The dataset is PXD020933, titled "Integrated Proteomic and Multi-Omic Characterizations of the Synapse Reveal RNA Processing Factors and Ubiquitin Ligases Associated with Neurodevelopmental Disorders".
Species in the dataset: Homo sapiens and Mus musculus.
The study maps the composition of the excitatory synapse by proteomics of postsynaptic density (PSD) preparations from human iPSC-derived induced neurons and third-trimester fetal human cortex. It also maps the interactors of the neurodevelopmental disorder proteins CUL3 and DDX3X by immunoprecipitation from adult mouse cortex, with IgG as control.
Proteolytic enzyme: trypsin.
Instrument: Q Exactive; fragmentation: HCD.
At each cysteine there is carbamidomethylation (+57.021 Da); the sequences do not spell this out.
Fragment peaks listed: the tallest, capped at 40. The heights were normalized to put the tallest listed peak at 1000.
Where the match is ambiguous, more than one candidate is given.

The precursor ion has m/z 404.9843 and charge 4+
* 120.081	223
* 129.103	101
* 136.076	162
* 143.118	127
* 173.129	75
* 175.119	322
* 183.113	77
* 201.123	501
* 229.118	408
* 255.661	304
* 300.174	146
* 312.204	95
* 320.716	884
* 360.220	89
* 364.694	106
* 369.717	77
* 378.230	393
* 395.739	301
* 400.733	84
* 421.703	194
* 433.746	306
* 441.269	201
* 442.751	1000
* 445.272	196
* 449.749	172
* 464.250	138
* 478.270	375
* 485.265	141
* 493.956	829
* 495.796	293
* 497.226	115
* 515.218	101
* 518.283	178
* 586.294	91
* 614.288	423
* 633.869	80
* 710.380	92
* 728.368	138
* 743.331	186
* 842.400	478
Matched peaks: 175.119 (y1) | 360.220 (y6^2) | 395.739 (y7^2) | 445.272 (y8^2) | 495.796 (y9^2) | 633.869 (y11^2) | 493.956 (y13^3) | 364.694 (b6^2) | 449.749 (b8^2) | 485.265 (b9^2) | 518.283 (y4-NH3) | 497.226 (b4-NH3) | 710.380 (b6-H2O) | 120.081 (F immonium) | 136.076 (Y immonium)
Peptide call: HGRYLTVAAIFRGR
Conf.: 99%
Lower-ranked matches: none in contention
PTMs: none; Theoretical neutral mass: 1615.9059 Da; Measured neutral mass: 1615.908 Da